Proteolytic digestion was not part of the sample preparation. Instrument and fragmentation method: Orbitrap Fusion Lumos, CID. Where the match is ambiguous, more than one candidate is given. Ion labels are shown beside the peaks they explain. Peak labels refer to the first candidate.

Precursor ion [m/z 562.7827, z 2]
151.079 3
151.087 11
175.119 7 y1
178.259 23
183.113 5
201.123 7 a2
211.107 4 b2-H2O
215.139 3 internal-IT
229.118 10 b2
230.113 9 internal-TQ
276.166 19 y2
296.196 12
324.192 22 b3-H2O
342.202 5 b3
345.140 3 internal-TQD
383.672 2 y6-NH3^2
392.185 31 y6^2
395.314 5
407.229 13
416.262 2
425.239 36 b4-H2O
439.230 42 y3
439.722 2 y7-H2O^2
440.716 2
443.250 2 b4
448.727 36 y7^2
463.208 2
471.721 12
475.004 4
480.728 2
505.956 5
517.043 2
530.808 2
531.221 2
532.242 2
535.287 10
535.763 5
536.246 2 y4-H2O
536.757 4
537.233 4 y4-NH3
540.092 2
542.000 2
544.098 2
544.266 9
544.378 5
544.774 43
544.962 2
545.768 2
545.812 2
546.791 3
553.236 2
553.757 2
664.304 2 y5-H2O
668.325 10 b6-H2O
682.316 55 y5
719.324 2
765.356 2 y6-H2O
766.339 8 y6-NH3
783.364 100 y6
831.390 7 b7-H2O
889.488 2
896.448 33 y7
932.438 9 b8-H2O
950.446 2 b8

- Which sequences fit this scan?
  1) EVITQDYTR - very strong, 99%